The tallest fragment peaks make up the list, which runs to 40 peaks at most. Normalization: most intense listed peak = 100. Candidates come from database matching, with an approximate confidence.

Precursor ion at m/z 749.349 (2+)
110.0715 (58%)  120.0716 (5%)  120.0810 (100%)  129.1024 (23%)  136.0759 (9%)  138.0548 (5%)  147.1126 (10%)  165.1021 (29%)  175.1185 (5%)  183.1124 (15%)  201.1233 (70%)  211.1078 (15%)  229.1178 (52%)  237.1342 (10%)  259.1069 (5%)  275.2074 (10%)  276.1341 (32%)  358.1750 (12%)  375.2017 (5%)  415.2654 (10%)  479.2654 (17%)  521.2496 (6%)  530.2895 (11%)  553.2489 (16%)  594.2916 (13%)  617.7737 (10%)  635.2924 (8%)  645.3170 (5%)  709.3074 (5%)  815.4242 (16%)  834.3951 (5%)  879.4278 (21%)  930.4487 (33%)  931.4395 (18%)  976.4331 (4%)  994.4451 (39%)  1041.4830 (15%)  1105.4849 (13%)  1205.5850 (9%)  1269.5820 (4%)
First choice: EVFQN(deam)GLDDGM(ox)KK (confidence 0.99)
Mods: deamidation on N5 and oxidation on M11 | Calculated monoisotopic mass: 1496.6817 Da | From protein: Uncharacterized protein (DPMN_026951, A0A9D4LUD5) | Location: 78-90 | Neutral mass: 1496.683 Da | Order taken from the database: E1-V2, F3-Q4, G6-D8, G10-M11
Marked peaks: 120.0810 = immonium F, 129.1024 = y1-H2O, 147.1126 = y1, 201.1233 = a2, 211.1078 = b2-H2O, 229.1178 = b2, 275.2074 = y2, 276.1341 = internal-FQ, 358.1750 = b3-H2O, 375.2017 = internal-VFQ, 415.2654 = y4-CH4SO, 479.2654 = y4, 530.2895 = y5-CH4SO, 553.2489 = y10-NH3++, 594.2916 = y5, 635.2924 = y11++, 645.3170 = y6-CH4SO, 815.4242 = y8-CH4SO, 879.4278 = y8, 930.4487 = y9-CH4SO, 976.4331 = y9-H2O, 994.4451 = y9, 1105.4849 = y10-NH3, 1205.5850 = y11-CH4SO, 1269.5820 = y11

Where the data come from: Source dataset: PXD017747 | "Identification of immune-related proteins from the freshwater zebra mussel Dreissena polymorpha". Origin (species): Dreissena polymorpha. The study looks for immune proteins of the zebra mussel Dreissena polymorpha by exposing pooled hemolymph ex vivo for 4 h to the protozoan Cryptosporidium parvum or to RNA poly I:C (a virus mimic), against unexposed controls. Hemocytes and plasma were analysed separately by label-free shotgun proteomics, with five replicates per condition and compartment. Proteins were subjected to digestion with trypsin. Acquisition was done on Q Exactive HF.